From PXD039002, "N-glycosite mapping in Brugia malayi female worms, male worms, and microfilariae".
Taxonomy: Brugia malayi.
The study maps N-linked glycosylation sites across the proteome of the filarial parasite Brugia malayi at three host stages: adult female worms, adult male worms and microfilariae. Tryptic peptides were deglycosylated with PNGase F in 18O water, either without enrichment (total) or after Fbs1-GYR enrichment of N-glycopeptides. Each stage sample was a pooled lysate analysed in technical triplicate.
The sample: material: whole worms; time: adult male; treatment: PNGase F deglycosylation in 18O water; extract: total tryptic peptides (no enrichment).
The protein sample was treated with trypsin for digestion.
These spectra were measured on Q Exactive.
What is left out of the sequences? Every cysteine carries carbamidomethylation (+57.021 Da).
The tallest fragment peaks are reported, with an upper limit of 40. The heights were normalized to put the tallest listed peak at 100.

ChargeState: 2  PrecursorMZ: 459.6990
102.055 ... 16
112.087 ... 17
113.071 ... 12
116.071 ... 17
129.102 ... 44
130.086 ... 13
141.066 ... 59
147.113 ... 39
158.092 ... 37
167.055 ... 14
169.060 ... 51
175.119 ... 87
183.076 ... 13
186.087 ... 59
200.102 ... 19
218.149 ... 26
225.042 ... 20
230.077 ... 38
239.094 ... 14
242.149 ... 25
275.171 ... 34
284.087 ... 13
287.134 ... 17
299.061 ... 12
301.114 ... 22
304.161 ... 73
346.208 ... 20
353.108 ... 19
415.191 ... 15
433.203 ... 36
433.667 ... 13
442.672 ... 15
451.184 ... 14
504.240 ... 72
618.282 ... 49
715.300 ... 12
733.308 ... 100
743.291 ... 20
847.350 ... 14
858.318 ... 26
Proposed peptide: ANDNAEER
Estimated confidence: 99%
Modifications: none
Molecular formula: C34H55N13O17
Annotated peaks:
ion	m/z
immonium E	102.06
immonium R-NH3	112.09
a2	158.09
b2-NH3	169.06
y1	175.12
b2	186.09
ND internal	230.08
b3-NH3	284.09
y2-NH3	287.13
b3	301.11
y2	304.16
y3-H2O	415.19
y3	433.20
parent-NH3^2	451.18
y4	504.24
y5	618.28
y6-H2O	715.30
y6	733.31
y7	847.35